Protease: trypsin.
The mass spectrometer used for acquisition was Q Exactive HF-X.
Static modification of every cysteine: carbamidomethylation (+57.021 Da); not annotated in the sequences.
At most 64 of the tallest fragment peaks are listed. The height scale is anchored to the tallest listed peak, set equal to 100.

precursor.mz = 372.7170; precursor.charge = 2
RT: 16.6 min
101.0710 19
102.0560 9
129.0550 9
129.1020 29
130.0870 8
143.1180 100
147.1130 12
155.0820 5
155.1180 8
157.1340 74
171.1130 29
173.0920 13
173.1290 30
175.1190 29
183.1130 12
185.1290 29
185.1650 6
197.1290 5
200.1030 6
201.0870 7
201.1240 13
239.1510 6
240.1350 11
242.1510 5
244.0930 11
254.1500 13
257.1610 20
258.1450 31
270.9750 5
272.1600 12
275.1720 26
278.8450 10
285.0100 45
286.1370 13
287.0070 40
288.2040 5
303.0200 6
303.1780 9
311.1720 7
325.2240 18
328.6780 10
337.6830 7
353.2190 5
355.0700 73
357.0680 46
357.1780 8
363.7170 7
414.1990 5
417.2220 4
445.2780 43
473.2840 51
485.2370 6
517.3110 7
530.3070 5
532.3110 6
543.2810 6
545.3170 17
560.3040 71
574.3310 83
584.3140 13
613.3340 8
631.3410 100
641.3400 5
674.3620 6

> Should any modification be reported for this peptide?
Nope.

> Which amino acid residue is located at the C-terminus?
Lysine, i.e. K.

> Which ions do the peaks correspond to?
y1 = 147.11, y2 = 275.17, y4 = 445.28, y5 = 560.30, y6 = 631.34, b2 = 185.13, b4 = 357.18, y1-H2O = 129.10, y1-NH3 = 130.09, y2-H2O = 257.16, y2-NH3 = 258.15, y5-NH3 = 543.28, y6-H2O = 613.33, a2 = 157.13, a3 = 272.16, ADG internal = 244.09, DGLQ internal = 414.20, imm Q = 101.07

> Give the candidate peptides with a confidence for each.
LADGLQK (almost certain)

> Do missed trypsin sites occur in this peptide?
Missed sites: 0.